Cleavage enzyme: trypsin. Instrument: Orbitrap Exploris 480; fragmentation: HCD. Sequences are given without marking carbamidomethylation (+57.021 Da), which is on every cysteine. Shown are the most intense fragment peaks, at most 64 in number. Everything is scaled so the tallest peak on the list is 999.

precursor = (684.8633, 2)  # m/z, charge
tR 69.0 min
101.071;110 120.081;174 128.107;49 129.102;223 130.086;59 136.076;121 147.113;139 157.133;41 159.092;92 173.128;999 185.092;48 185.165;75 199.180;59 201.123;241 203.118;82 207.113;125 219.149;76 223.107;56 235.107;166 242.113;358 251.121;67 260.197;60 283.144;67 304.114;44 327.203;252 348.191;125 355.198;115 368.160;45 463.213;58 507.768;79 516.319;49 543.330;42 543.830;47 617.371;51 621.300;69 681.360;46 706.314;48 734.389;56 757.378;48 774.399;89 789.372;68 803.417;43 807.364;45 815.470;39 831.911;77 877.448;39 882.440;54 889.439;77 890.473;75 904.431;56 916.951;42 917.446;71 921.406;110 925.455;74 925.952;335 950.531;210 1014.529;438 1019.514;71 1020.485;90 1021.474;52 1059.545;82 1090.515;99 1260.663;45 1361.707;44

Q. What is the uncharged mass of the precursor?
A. From (m/z − 1.00728) × 2 we get 1367.712 Da.

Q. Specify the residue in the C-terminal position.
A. Lysine (K)

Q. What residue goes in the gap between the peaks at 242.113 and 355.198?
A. With a residue mass of 113.084, leucine or isoleucine (L/I) matches the gap of 113.085.

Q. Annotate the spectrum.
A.
mz,ion
147.11,y1
260.20,y2
617.37,y5
1014.53,y9
507.77,y9++
185.09,b2
242.11,b3
355.20,b4
129.10,y1-H2O
130.09,y1-NH3
950.53,y9-CH4SO
327.20,a4

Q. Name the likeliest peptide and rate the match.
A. SPGIPNDAPM(ox)ILK (prob. 0.99)

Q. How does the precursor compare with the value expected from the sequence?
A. Error +0.1 ppm vs. calculated m/z 684.8632.

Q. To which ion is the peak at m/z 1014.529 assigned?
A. The peak at m/z 1014.529 comes from y9, that is, the last 9 residues (PNDAPMILK), charge 1+.

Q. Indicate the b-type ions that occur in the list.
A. b2, b3 and b4.

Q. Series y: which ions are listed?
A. y1, y2, y5 and y9.